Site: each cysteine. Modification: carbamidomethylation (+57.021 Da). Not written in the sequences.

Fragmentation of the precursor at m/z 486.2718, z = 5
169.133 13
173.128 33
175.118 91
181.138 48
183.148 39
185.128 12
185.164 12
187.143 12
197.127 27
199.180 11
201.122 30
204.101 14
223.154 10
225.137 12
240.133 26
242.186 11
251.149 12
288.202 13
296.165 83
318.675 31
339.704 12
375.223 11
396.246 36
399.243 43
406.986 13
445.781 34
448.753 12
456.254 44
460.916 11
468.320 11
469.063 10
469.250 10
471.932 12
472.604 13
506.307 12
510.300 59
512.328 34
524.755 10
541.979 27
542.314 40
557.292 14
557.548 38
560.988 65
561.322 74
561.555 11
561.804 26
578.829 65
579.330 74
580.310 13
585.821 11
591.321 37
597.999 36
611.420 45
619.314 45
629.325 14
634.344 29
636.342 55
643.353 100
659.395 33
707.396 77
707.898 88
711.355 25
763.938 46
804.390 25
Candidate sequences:
- AIRDYQGPLKEHEVTIFVRR	firm
PTMs: none | Bonds covered: 13 of 19 | Species: Homo sapiens | Stretches of unproven order: A1-I2, R3-D4, T15-R19
Peak identities:
169.133 13 ?
173.128 33 int(VT-28)
175.118 91 y1
181.138 48 ?
183.148 39 ?
185.128 12 b2
185.164 12 ?
187.143 12 ?
197.127 27 ?
199.180 11 ?
201.122 30 int(VT)
204.101 14 ?
223.154 10 ?
225.137 12 ?
240.133 26 ?
242.186 11 int(LK)
251.149 12 ?
288.202 13 ?
296.165 83 ?
318.675 31 ?
339.704 12 ?
375.223 11 ?
396.246 36 y6^2+
399.243 43 ?
406.986 13 ?
445.781 34 y7^2+
448.753 12 ?
456.254 44 b4
460.916 11 ?
468.320 11 ?
469.063 10 ?
469.250 10 ?
471.932 12 y11^3+
472.604 13 ?
506.307 12 ?
510.300 59 y8^2+
512.328 34 ?
524.755 10 ?
541.979 27 y13^3+
542.314 40 y13^3+ isotope
557.292 14 ?
557.548 38 ?
560.988 65 y14^3+
561.322 74 y14^3+ isotope
561.555 11 ?
561.804 26 ?
578.829 65 y9^2+
579.330 74 y9^2+ isotope
580.310 13 ?
585.821 11 ?
591.321 37 a5
597.999 36 ?
611.420 45 ?
619.314 45 b5
629.325 14 ?
634.344 29 y10-18^2+
636.342 55 b11^2+
643.353 100 y10^2+
659.395 33 ?
707.396 77 y11^2+
707.898 88 y11^2+ isotope
711.355 25 ?
763.938 46 y12^2+
804.390 25 b7

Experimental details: Sample organism: Homo sapiens. Experimental condition: strain: MDA-MB-231; material: conditioned medium (secretome); method: SILAC, Q Exactive. Enzyme: trypsin. Fragmentation was carried out by HCD.